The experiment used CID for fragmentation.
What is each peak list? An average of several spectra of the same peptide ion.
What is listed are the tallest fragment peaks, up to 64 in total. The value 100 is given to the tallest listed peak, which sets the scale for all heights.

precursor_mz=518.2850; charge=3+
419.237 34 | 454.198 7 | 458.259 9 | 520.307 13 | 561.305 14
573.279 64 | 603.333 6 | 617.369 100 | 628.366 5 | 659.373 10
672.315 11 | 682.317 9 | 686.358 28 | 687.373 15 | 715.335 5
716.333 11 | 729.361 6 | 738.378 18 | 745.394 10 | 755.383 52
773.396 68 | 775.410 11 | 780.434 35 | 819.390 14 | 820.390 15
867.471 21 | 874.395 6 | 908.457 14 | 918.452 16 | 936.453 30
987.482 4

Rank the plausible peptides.
KVTEDLSYVVMLR
Confidence: 99%

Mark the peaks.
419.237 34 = y3 | 454.198 7 = unassigned | 458.259 9 = b4 | 520.307 13 = unassigned | 561.305 14 = unassigned
573.279 64 = b5 | 603.333 6 = unassigned | 617.369 100 = y5 | 628.366 5 = unassigned | 659.373 10 = unassigned
672.315 11 = unassigned | 682.317 9 = unassigned | 686.358 28 = b6 | 687.373 15 = unassigned | 715.335 5 = unassigned
716.333 11 = unassigned | 729.361 6 = unassigned | 738.378 18 = unassigned | 745.394 10 = a7 | 755.383 52 = b7-H2O
773.396 68 = b7 | 775.410 11 = unassigned | 780.434 35 = y6 | 819.390 14 = unassigned | 820.390 15 = unassigned
867.471 21 = y7 | 874.395 6 = unassigned | 908.457 14 = a8 | 918.452 16 = b8-H2O | 936.453 30 = b8
987.482 4 = unassigned

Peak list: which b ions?
b4, b5, b6, b7 and b8.

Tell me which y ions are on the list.
y3, y5, y6 and y7.